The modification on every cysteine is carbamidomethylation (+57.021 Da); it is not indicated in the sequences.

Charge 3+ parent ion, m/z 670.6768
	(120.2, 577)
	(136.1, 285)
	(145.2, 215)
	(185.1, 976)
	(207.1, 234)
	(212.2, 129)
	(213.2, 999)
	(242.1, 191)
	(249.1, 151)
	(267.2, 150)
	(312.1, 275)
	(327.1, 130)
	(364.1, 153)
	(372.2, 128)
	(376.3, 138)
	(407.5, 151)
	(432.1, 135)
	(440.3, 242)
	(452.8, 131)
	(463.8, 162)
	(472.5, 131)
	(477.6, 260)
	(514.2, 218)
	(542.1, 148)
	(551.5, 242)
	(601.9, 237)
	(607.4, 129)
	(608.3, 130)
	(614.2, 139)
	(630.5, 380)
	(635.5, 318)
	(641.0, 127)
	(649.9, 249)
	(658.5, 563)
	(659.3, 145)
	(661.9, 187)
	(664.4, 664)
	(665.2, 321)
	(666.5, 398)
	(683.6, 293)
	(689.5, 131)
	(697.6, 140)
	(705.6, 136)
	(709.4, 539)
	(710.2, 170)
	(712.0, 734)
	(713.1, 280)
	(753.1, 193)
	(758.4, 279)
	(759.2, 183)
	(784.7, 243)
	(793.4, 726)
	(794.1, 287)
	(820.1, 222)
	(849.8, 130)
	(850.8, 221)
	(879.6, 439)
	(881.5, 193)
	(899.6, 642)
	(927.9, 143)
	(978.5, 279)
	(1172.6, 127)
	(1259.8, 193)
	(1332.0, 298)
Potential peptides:
#1 VLVLYYSSWGHVEQMAK - confident
PTMs: none
Chemical formula: C94H140N22O25S
Precursor error: +0.2 ppm
Intensity explained: 33%
Measured neutral mass: 2009.009 Da
Peak assignments:
136.1 → immonium Y
185.1 → a2
213.2 → b2
312.1 → b3
630.5 → y11(2+)
705.6 → y6
712.0 → y12(2+)
758.4 → b13-H2O(2+)
793.4 → y13(2+)
849.8 → y14(2+)
899.6 → y8 or y15(2+)
1172.6 → y10
1259.8 → y11

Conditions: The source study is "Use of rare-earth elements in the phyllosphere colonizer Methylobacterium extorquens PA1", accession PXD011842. The biological material was derived from Methylorubrum extorquens PA1. Conditions of this sample: strain: PA1; material: bacterial cells; setting: in planta (Arabidopsis thaliana phyllosphere). Digestion protease: trypsin. The mass spectrometer used was Orbitrap Fusion, with HCD as the fragmentation method. Fragment masses are of low resolution, good to about 0.5 m/z.